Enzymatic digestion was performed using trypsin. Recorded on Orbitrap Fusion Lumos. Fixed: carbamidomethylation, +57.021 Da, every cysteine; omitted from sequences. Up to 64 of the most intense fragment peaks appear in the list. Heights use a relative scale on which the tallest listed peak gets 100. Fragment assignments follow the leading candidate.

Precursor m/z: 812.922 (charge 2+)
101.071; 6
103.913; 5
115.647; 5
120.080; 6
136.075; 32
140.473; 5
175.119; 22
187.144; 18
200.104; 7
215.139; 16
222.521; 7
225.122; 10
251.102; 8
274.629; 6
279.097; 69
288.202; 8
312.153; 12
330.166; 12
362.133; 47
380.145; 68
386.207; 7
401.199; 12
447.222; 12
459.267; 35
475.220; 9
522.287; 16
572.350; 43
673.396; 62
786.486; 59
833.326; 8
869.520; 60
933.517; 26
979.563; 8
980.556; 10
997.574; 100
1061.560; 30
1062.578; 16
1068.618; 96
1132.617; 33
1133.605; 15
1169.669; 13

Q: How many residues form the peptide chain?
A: The peptide is 14 residues long.

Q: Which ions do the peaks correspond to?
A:
175.12	y1
288.20	y2
459.27	y4
572.35	y5
673.40	y6
786.49	y7
933.52	y8
1132.62	y10
279.10	b2
380.15	b3
869.52	y8-CH4SO
997.57	y9-CH4SO
522.29	y9-H2O++
1068.62	y10-CH4SO
362.13	b3-H2O
475.22	b4-H2O
251.10	a2
187.14	TL-CO internal
200.10	AQ internal
215.14	TL internal
312.15	DTL-H2O internal
330.17	DTL internal
401.20	DTLA internal
101.07	imm. Q
136.08	imm. Y

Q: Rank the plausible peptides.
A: YDTLAQM[+15.9949]LTLGNIR (prob. 0.99)

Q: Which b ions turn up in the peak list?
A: b2 and b3.

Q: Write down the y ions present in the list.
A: y1, y2, y4, y5, y6, y7, y8 and y10.

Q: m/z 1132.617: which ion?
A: The identity of the m/z 1132.617 peak is y10: the last 10 residues (AQMLTLGNIR), charge 1+.